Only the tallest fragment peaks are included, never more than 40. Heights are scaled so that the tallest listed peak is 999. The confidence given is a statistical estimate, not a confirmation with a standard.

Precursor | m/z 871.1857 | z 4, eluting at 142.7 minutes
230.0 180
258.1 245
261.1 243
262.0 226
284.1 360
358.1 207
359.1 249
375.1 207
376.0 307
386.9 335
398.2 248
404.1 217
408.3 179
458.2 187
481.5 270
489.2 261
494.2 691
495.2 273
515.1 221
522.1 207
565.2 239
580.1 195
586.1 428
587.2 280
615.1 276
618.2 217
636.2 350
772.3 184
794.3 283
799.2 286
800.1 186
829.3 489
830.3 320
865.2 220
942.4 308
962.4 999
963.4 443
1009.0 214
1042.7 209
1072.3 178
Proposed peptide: AASQQEIEQSIETLNM[Oxidation]LM[Oxidation]LDLEPASAAAPLHK, highly likely, 90%
Chemical formula: C148H245N39O53S2
Calculated monoisotopic mass: 3480.7116 Da
Mass error: +0.6 ppm
Matched intensity: 47%
Cleavages seen: 11 of 31
Species: Homo sapiens
Measured neutral mass: 3480.714 Da
Order not fixed by the main ion series: A1-S3, Q5-E6, I7-S10, I11-E22, S25-A26, P29-L30, H31-K32
Fragment assignments: [(230.0, "b3"), (284.1, "y2"), (358.1, "b4"), (494.2, "y4"), (495.2, "y4 iso1"), (565.2, "y5"), (615.1, "b6"), (618.2, "y6-18"), (636.2, "y6"), (794.3, "y8"), (829.3, "a8"), (865.2, "y9"), (962.4, "y10"), (963.4, "y10 iso1"), (1072.3, "b10")]

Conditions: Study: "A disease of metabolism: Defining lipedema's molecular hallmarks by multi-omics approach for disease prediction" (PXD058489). This sample is of Homo sapiens origin. The sample: run type: fraction series; material: subcutaneous adipose tissue; fraction: gel slice 1. Digestion enzyme: trypsin. For these measurements the instrument was Orbitrap Fusion Lumos. Fragments were measured at unit resolution, so match them within 0.5 m/z.